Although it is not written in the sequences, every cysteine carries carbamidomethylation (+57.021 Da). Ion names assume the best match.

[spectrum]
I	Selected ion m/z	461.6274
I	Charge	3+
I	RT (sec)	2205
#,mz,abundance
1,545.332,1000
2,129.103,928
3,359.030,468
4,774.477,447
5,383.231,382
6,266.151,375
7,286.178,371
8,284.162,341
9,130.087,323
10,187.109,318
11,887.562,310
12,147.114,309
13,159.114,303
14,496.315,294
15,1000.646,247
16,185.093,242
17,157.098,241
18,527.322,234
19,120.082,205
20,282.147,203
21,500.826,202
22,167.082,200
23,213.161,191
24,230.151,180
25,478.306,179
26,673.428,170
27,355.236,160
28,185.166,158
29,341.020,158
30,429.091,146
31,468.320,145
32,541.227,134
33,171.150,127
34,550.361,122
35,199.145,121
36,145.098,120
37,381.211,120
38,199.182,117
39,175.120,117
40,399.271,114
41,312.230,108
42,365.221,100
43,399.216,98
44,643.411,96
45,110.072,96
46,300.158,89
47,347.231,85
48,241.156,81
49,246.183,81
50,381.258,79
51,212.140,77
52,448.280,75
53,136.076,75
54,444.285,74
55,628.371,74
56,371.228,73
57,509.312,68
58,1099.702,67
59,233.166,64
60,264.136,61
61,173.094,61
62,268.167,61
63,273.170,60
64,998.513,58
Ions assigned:
147.114 y1 +K
246.183 y2 +V
347.231 y3 +T
448.280 y4 +T
545.332 y5 +P
273.170 y5²⁺
673.428 y6 +K
774.477 y7 +T
887.562 y8 +I
444.285 y8²⁺
1000.646 y9 +L
500.826 y9²⁺
550.361 y10²⁺ +V
643.411 y12²⁺ +SV
185.093 b2 +PS
284.162 b3 +V
383.231 b4 +V
496.315 b5 +L
129.103 y1-H2O
130.087 y1-NH3
527.322 y5-H2O
167.082 b2-H2O
266.151 b3-H2O
365.221 b4-H2O
478.306 b5-H2O
157.098 a2
355.236 a4
468.320 a5
159.114 internal SV-CO
171.150 internal VV-CO
185.166 internal VL-CO
187.109 internal SV
199.145 internal VV
212.140 internal TK-H2O
213.161 internal VL
230.151 internal TK
268.167 internal SVV-H2O
282.147 internal PTT-H2O
286.178 internal SVV
300.158 internal PTT
312.230 internal VVL
Sequence: PSVVLITKPTTVK
P(correct): 99%
Other possibilities: n/a
Modifications: none | Chemical formula: C64H115N15O18 | Monoisotopic mass: 1381.8545 Da | Error: +4.3 ppm | Share of listed intensity explained: 79% | Bonds covered: 12 of 12 | Source protein: C2 domain-containing protein 2 (C2CD2, Q9Y426) | Protein's organism: Homo sapiens | Observed mass: 1381.860 Da

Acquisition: Taxon: Homo sapiens. Tandem mass spectra were obtained by HCD.